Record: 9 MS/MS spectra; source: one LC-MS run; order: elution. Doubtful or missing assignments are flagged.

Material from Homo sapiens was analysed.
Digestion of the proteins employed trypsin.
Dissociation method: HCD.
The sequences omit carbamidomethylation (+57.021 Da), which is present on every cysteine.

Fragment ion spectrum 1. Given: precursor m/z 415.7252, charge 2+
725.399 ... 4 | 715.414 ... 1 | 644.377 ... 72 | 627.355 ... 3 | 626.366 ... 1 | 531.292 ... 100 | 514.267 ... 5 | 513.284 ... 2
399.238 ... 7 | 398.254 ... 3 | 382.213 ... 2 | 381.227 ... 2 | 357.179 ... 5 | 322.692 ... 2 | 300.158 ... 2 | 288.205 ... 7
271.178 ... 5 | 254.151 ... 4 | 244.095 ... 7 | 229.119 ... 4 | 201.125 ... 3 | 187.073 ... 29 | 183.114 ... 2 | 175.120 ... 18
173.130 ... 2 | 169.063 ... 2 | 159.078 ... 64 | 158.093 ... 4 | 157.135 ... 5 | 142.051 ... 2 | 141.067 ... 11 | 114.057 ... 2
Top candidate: DALDQLR
Chance of being right: 0.95
Other possibilities: -
Elemental formula: C34H59N11O13; Error: +7.8 ppm; Share of listed intensity explained: 90%; Protein's organism: Homo sapiens
Matched peaks: 158.09 is y1-NH3, 159.08 is a2, 169.06 is b2-H2O, 175.12 is y1, 187.07 is b2, 201.13 is internal LD-CO, 229.12 is internal LD, 244.10 is internal DQ, 271.18 is y2-NH3, 288.21 is y2, 300.16 is b3, 322.69 is y5 2+, 357.18 is internal LDQ, 398.25 is y3-H2O, 399.24 is y3-NH3, 513.28 is y4-H2O, 514.27 is y4-NH3, 531.29 is y4, 626.37 is y5-H2O, 627.36 is y5-NH3, 644.38 is y5, 715.41 is y6

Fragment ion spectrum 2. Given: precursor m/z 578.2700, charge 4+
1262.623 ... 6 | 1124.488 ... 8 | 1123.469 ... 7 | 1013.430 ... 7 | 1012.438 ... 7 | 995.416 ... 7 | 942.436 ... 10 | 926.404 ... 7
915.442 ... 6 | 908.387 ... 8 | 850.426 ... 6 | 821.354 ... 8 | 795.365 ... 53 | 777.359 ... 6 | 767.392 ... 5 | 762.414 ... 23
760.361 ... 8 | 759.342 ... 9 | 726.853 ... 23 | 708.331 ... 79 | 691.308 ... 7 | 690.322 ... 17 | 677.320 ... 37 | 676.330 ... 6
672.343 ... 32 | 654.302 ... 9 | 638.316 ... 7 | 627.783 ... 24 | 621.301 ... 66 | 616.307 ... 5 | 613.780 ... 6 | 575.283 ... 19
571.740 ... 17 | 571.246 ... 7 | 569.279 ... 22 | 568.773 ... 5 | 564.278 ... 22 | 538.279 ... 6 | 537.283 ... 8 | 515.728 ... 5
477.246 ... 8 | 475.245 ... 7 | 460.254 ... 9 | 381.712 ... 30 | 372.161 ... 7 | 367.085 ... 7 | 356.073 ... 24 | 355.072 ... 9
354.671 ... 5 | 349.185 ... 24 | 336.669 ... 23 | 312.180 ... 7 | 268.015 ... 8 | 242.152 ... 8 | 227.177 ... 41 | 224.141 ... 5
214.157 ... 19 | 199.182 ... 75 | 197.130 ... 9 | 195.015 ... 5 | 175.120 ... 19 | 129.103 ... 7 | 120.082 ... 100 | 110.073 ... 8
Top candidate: LLEGEDAHLSSSQ[Deamidated]FSSGSQSSR
Chance of being right: 0.75
Other possibilities: LLEGEDAHLSSSQFSSGSQSSR picked at isotope +1 (0.10)
Protein's organism: Homo sapiens
Matched peaks for the leading candidate: 110.07 is immonium H, 120.08 is immonium F, 175.12 is y1, 199.18 is a2, 227.18 is b2, 349.19 is y3, 354.67 is y7 2+, 477.25 is y4, 564.28 is y5, 571.25 is y11-NH3 2+, 621.30 is y6, 690.32 is y7-H2O, 691.31 is y7-NH3, 708.33 is y7, 777.36 is y8-H2O, 795.37 is y8, 942.44 is y9

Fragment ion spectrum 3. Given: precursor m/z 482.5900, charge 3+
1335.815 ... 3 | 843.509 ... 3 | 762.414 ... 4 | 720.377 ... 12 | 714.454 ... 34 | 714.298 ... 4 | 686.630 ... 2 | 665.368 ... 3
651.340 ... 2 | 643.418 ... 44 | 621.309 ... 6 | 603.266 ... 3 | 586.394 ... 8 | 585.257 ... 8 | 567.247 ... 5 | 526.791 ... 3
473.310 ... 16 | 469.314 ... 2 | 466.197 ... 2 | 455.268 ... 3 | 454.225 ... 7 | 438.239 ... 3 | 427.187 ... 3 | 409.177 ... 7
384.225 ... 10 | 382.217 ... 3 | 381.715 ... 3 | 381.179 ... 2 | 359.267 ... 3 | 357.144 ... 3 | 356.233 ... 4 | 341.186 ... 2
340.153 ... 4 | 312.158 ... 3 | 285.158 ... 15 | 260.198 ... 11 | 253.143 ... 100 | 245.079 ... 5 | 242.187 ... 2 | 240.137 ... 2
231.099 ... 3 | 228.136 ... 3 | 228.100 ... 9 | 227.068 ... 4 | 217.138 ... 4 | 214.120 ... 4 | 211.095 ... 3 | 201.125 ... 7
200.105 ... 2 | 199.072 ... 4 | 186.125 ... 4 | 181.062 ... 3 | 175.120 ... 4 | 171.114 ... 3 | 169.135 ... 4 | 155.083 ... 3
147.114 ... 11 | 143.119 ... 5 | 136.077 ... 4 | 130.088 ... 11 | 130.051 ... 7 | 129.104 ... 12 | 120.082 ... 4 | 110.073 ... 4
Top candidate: EDLSGTQ[Deamidated]AGLNVIK
Chance of being right: 0.99
Other possibilities: -
Elemental formula: C61H104N16O24; Error: +5.0 ppm; Share of listed intensity explained: 44%; Protein's organism: Homo sapiens
Matched peaks: 129.10 is y1-H2O, 130.09 is y1-NH3, 147.11 is y1, 227.07 is b2-H2O, 242.19 is y2-H2O, 245.08 is b2, 260.20 is y2, 285.16 is internal GLN, 340.15 is b3-H2O, 359.27 is y3, 384.23 is internal GLNV, 427.19 is b4-H2O, 473.31 is y4, 585.26 is b6-H2O, 586.39 is y5, 603.27 is b6, 643.42 is y6, 714.30 is b7-H2O, 714.45 is y7, 843.51 is y8

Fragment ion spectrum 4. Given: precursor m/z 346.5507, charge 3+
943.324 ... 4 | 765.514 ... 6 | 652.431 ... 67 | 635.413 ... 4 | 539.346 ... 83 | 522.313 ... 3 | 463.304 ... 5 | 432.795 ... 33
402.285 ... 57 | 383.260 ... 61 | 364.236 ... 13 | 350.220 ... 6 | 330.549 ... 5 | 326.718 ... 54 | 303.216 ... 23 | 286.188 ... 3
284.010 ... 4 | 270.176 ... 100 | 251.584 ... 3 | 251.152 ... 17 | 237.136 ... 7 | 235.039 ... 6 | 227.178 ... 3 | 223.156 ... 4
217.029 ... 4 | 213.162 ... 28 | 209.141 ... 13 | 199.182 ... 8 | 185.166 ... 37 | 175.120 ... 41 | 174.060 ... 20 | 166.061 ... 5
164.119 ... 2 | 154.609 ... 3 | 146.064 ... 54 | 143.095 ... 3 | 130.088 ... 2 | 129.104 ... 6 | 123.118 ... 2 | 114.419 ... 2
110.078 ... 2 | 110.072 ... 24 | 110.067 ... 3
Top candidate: [Acetyl]-MVLLHVKR
Chance of being right: 0.99
Other possibilities: -
Elemental formula: C47H84N14O10S; Error: +8.4 ppm; Share of listed intensity explained: 93%; Protein's organism: Homo sapiens
Matched peaks: 110.07 is immonium H, 146.06 is a1, 174.06 is b1, 175.12 is y1, 185.17 is internal VL-CO, 199.18 is internal LL-CO, 209.14 is internal HV-CO, 213.16 is internal VL, 223.16 is internal LH-CO, 227.18 is internal LL, 237.14 is internal HV, 251.15 is internal LH, 270.18 is y4 2+, 286.19 is y2-NH3, 303.22 is y2, 326.72 is y5 2+, 350.22 is internal LHV, 364.24 is internal LLH, 383.26 is y6 2+, 402.29 is y3, 432.80 is y7 2+, 463.30 is internal VLLH, 522.31 is y4-NH3, 539.35 is y4, 652.43 is y5, 765.51 is y6

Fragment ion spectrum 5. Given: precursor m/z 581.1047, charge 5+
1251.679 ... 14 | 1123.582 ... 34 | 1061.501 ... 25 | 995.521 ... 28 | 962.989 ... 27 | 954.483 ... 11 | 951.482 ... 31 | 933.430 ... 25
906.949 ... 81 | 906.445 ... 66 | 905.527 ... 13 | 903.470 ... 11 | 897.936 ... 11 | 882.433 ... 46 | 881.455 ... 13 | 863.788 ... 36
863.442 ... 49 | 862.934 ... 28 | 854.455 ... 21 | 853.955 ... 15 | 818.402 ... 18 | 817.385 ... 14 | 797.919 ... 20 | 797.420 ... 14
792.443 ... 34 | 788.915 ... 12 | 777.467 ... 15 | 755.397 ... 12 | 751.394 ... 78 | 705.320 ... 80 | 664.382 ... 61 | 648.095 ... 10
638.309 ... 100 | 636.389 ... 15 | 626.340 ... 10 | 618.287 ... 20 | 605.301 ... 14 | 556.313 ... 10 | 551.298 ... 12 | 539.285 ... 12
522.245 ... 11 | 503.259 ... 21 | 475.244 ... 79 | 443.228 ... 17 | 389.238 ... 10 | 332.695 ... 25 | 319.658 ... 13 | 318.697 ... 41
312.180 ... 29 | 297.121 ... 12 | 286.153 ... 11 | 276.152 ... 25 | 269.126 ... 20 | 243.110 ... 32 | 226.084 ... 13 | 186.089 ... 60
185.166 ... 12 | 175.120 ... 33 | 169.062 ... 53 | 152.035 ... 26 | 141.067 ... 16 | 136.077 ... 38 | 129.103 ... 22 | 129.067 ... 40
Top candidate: GQGAPAREPIISSEEQKQLMLYYHR
Chance of being right: 0.99
Other possibilities: -
Elemental formula: C127H201N37O39S; Error: +9.2 ppm; Share of listed intensity explained: 61%; Protein's organism: Homo sapiens
Matched peaks: 129.07 is internal GA, 136.08 is immonium Y, 169.06 is b2-NH3, 175.12 is y1, 186.09 is b2, 226.08 is b3-NH3, 243.11 is b3, 286.15 is internal RE, 297.12 is b4-NH3, 312.18 is y2, 319.66 is y4 2+, 475.24 is y3, 551.30 is internal PAREP, 626.34 is y9 2+, 638.31 is y4, 664.38 is internal PAREPI, 751.39 is y5, 755.40 is b21 3+, 862.93 is y13 2+, 863.44 is y13 2+ isotope, 881.46 is b17-NH3 2+, 882.43 is y6, 897.94 is y14-NH3 2+, 906.45 is y14 2+, 906.95 is y14 2+ isotope, 954.48 is y15-NH3 2+, 962.99 is y15 2+, 995.52 is y7, 1123.58 is y8, 1251.68 is y9

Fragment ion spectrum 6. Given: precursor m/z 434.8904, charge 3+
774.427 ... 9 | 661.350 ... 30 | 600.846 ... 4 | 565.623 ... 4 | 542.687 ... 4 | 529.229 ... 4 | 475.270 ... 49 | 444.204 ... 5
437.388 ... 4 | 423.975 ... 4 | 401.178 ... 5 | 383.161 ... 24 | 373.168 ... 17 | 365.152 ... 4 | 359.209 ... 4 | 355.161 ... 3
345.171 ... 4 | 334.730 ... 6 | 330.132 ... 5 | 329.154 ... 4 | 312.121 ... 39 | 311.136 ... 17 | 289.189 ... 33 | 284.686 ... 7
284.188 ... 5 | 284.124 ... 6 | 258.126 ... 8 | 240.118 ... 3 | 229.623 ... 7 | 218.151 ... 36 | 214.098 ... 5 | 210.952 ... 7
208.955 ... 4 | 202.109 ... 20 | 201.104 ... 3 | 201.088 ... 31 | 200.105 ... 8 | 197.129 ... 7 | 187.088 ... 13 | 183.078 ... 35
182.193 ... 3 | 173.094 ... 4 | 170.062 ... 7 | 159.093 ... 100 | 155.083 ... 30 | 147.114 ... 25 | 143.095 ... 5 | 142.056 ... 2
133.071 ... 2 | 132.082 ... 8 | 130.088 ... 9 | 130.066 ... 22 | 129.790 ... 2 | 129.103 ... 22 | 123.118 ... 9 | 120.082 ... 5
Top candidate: EAEAQLWWAAK
Chance of being right: 0.99
Other possibilities: -
Elemental formula: C61H87N15O17; Error: +6.8 ppm; Share of listed intensity explained: 67%; Protein's organism: Homo sapiens
Matched peaks: 129.10 is y1-H2O, 130.09 is y1-NH3, 147.11 is y1, 159.09 is immonium W, 173.09 is a2, 183.08 is b2-H2O, 200.11 is internal AQ, 201.09 is b2, 218.15 is y2, 229.62 is y4-NH3 2+, 258.13 is internal WA, 289.19 is y3, 312.12 is b3-H2O, 330.13 is b3, 345.17 is internal WW-CO, 373.17 is internal WW, 383.16 is b4-H2O, 444.20 is internal WWA, 475.27 is y4, 529.23 is b5, 661.35 is y5

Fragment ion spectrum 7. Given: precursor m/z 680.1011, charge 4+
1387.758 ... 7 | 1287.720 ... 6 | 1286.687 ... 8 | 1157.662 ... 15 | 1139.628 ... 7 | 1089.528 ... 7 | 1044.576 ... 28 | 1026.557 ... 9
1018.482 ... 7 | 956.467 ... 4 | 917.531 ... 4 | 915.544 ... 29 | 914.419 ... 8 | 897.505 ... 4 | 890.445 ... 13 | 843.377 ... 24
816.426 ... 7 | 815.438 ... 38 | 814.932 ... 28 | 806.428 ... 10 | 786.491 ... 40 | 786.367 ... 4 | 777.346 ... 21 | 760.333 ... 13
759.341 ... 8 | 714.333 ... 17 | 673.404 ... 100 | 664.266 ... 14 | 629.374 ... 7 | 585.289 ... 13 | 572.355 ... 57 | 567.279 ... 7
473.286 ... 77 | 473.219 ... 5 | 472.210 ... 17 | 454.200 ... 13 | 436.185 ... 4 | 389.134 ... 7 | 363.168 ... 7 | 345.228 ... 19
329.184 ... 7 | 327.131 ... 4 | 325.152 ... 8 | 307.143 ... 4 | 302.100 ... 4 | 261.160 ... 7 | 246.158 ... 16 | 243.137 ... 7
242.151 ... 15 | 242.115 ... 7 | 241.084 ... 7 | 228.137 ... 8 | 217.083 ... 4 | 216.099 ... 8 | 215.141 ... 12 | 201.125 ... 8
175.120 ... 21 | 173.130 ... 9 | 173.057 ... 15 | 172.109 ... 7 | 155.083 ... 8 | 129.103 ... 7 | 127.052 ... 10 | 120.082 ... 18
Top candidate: GDESQFLLQAPGSTELEELTVQVAR
Chance of being right: 0.99
Other possibilities: -
Elemental formula: C117H189N31O43; Error: +7.3 ppm; Share of listed intensity explained: 75%; Protein's organism: Homo sapiens
Matched peaks: 120.08 is immonium F, 155.08 is internal PG, 173.06 is b2, 173.13 is internal TV-CO, 175.12 is y1, 201.13 is internal TV, 215.14 is internal LT, 216.10 is internal SQ, 217.08 is internal ES, 228.14 is internal VQ, 242.12 is internal PGS, 242.15 is internal LQ, 243.14 is internal EL, 246.16 is y2, 261.16 is internal FL, 302.10 is b3, 329.18 is internal TVQ, 345.23 is y3, 363.17 is internal SQF, 389.13 is b4, 472.21 is internal PGSTE, 473.29 is y4, 572.36 is y5, 585.29 is internal PGSTEL, 664.27 is b6, 673.40 is y6, 759.34 is b7-H2O, 777.35 is b7, 786.49 is y7, 806.43 is y15-NH3 2+, 814.93 is y15 2+, 815.44 is y15 2+ isotope, 1018.48 is b9, 1026.56 is y9-H2O, 1044.58 is y9, 1089.53 is b10, 1157.66 is y10, 1387.76 is y12

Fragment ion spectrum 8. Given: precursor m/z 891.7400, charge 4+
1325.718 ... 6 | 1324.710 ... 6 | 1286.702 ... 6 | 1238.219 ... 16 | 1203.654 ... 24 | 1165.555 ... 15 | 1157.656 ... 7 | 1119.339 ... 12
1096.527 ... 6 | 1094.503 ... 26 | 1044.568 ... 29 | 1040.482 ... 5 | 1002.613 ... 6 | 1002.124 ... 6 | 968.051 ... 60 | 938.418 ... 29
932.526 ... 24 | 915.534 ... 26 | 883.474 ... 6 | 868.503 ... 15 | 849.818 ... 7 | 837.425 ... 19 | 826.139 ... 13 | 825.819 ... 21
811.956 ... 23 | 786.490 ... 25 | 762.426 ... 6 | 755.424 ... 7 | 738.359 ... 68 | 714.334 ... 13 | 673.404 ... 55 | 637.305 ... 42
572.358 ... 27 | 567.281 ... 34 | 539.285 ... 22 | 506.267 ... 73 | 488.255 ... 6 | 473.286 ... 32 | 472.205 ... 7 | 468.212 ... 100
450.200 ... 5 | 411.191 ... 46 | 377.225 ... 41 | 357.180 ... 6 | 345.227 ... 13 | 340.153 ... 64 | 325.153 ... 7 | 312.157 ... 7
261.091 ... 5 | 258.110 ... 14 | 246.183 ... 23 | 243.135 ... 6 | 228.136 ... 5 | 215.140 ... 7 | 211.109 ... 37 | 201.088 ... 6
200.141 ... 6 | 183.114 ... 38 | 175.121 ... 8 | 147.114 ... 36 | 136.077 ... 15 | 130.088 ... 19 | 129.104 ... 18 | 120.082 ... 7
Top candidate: VLLHVKRGDESQFLLQAPGSTELEELTVQVAR picked at isotope +1
Chance of being right: 0.90
Other possibilities: -
Elemental formula: C157H260N44O50; Share of listed intensity explained: 30%; Protein's organism: Homo sapiens
Matched peaks: 120.08 is immonium F, 175.12 is y1, 345.23 is y3, 472.21 is internal PGSTE, 473.29 is y4, 572.36 is y5, 673.40 is y6, 755.42 is b13 2+, 786.49 is y7, 811.96 is b14 2+, 868.50 is b15 2+, 883.47 is b24 3+, 915.53 is y8, 932.53 is b16 2+, 968.05 is b17 2+, 1044.57 is y9, 1157.66 is y10, 1203.65 is b22 2+, 1286.70 is y11, 1324.71 is b24 2+

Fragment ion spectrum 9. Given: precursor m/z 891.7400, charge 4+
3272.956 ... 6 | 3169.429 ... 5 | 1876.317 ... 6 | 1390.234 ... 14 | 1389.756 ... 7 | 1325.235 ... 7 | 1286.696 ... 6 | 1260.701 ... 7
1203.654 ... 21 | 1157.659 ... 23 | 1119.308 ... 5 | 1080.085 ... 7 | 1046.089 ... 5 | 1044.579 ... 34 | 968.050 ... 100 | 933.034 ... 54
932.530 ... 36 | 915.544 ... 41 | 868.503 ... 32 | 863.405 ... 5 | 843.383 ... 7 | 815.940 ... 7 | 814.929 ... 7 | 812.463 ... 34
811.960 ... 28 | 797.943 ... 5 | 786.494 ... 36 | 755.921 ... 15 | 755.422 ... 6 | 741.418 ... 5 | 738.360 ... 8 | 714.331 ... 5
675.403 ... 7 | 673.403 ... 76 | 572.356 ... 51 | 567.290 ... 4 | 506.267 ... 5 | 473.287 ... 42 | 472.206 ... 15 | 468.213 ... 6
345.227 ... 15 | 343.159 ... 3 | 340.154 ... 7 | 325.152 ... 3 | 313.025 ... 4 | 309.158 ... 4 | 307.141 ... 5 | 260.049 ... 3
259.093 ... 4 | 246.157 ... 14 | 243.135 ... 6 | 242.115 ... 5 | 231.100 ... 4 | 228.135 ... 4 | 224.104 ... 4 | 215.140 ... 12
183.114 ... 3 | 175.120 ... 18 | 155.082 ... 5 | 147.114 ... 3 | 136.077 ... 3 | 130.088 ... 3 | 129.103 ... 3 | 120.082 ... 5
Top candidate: VLLHVKRGDESQFLLQAPGSTELEELTVQVAR picked at isotope +1
Chance of being right: 0.90
Other possibilities: -
Elemental formula: C157H260N44O50; Share of listed intensity explained: 82%; Protein's organism: Homo sapiens
Matched peaks: 120.08 is immonium F, 155.08 is internal PG, 175.12 is y1, 215.14 is internal LT, 224.10 is internal PGS-H2O, 228.14 is internal VQ, 231.10 is internal TE, 242.12 is internal PGS, 243.14 is internal EL, 246.16 is y2, 259.09 is internal EE, 345.23 is y3, 472.21 is internal PGSTE, 473.29 is y4, 572.36 is y5, 673.40 is y6, 755.42 is b13 2+, 755.92 is b13 2+ isotope, 786.49 is y7, 811.96 is b14 2+, 812.46 is b14 2+ isotope, 814.93 is y15 2+, 868.50 is b15 2+, 915.54 is y8, 932.53 is b16 2+, 933.03 is b16 2+ isotope, 968.05 is b17 2+, 1044.58 is y9, 1080.09 is b20-NH3 2+, 1157.66 is y10, 1203.65 is b22 2+, 1286.70 is y11